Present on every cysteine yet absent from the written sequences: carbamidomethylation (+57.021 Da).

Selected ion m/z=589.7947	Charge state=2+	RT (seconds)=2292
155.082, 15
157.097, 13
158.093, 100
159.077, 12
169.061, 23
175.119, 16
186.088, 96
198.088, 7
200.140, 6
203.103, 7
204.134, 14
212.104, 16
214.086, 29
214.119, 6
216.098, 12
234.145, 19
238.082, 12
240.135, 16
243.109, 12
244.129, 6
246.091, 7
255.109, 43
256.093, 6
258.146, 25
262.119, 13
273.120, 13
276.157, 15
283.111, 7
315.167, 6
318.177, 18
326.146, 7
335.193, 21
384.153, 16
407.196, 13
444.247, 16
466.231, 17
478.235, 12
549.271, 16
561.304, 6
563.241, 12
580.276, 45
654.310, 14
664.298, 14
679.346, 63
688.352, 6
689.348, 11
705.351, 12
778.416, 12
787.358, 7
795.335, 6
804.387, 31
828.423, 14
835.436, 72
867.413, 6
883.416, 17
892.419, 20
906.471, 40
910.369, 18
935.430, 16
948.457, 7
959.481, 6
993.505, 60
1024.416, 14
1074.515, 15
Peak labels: y2 234.15; y3 335.19; y4 466.23; y5 580.28; y6 679.35; y7 778.42; y8 835.44; y9 906.47; y10 993.51; b2 186.09; b3 273.12; b2-NH3 169.06; b3-H2O 255.11; b3-NH3 256.09; b4-H2O 326.15; b5-NH3 384.15; a2 158.09; int GV 157.10; int AS 159.08; int SAG-H2O 198.09; int VN 214.12; int SAG 216.10; int NM 246.09; int SAGV 315.17
Leading candidate: NASAGVVNMTSK
Certainty: 99%
Next best: none
PTMs: none
Precursor error: -1.1 ppm
Bonds covered: 9 of 11
Precursor neutral mass: 1177.575 Da

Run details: Peptides were generated by digestion with trypsin. The instrument was Q Exactive.